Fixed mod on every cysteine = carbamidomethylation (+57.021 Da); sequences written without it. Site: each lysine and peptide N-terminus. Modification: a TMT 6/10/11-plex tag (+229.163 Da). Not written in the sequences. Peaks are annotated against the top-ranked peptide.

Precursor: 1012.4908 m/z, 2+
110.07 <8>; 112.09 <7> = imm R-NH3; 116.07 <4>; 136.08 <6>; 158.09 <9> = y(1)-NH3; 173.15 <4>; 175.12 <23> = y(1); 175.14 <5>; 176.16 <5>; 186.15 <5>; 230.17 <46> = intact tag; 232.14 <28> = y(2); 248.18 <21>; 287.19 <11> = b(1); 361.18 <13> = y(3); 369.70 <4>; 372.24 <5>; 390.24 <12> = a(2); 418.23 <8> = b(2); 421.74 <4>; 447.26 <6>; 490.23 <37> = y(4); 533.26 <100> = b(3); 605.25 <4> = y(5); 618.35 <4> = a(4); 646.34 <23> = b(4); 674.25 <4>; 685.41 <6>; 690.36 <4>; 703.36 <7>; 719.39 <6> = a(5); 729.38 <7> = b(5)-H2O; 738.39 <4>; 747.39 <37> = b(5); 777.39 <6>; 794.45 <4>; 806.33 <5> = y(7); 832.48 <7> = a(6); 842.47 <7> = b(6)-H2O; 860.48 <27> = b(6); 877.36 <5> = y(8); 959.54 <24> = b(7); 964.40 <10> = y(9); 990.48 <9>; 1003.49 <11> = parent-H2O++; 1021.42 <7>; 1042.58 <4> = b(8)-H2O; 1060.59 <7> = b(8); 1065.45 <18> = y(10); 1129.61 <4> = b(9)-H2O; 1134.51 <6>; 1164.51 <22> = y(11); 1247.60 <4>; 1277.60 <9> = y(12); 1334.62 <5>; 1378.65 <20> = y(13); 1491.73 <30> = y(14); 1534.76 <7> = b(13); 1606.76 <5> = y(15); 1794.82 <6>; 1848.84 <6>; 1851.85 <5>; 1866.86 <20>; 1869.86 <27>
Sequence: GMDITIVTSANSDEEGR
Match probability: 99%
Mods: only the fixed ones | Elemental formula: C79[13C]4H139N22[15N]O33S | Calculated mass: 2022.9731 Da | Mass error: -3.0 ppm | Cleavages seen: 15 of 16 | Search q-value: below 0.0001 | Neutral mass: 2022.967 Da | Residues whose order the peaks leave open: N11-S12

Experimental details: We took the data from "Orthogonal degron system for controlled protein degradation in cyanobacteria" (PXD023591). Source species: Synechococcus elongatus PCC 7942 = FACHB-805. Recorded for this sample: strain: PCC 7942; method: TMT labelling, nanoLC-MS/MS Q Exactive HF-X, HCD DDA; mixed conditions: uninduced, 2 h induced, 4 h induced degron system (3 replicates each). Digestion enzyme: trypsin.